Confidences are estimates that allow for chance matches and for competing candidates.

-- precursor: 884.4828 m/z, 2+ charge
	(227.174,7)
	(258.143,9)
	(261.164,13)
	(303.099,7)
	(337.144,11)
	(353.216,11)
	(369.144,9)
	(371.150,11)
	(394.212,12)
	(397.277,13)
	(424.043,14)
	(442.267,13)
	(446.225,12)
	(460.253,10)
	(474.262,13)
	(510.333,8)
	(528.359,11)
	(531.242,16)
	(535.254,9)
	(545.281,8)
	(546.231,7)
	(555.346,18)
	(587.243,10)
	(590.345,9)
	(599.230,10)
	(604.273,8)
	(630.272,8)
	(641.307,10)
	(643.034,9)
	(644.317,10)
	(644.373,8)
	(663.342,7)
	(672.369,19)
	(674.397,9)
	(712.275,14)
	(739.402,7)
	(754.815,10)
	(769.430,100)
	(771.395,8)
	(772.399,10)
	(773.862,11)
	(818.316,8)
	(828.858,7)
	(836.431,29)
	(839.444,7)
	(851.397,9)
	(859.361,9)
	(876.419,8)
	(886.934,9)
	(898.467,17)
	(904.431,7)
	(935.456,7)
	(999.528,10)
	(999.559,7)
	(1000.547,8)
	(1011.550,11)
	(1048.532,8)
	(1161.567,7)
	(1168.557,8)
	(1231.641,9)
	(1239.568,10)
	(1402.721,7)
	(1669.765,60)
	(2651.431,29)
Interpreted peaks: 672.369 is y6; 769.430 is y7 +P; 898.467 is y8 +E; 1011.550 is y9 +L; 771.395 is y15²⁺; 227.174 is b2 +IL; 555.346 is b6; 999.528 is b10; 353.216 is b4-H2O; 258.143 is internal LSG
Peptide: ILSGLASDLEPVVNNAR
Estimated confidence: 0.90
Close rivals: none found
Theoretical neutral mass: 1766.9527 Da | Precursor mass error: -0.9 ppm | Intensity explained: 26% | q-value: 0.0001 | Neutral mass: 1766.951 Da | Order taken from the database: S3-A6, S7-D8, V12-R17

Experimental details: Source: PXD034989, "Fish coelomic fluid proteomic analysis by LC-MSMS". enzyme=trypsin. Acquisition instrument: timsTOF Pro.